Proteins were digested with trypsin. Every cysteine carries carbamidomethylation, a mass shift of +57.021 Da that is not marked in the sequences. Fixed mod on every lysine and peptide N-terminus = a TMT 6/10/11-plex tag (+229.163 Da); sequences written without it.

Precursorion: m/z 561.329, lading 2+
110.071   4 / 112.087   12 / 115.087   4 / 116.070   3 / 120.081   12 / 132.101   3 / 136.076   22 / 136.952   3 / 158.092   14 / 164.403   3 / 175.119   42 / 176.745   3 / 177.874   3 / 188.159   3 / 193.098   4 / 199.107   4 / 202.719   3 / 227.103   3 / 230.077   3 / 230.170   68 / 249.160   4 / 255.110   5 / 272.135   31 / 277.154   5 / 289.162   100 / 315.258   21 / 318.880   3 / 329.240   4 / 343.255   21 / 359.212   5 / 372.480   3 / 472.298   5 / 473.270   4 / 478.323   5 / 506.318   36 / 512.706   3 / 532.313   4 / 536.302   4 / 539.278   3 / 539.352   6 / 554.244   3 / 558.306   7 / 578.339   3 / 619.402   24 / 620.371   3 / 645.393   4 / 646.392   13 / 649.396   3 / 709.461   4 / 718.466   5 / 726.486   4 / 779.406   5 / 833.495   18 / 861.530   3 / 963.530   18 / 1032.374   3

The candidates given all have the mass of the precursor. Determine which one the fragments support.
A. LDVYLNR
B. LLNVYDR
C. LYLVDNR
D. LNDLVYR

Result: C, LYLVDNR. How many b and y ions does each candidate match? 5 for A, 3 for B, 8 for C and 3 for D.

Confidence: confident
Interpreted peaks: y1 at 175.119; y2 at 289.162; y6 at 779.406; b1 at 343.255; b2 at 506.318; b3 at 619.402; b4 at 718.466; b5 at 833.495; y1-17 at 158.092; y2-17 at 272.135; a1 at 315.258; a2 at 478.323; internal DN at 230.077; internal YL-28 at 249.160; internal YL at 277.154; imm R-17 at 112.087; imm Y at 136.076; cleaved tag at 230.170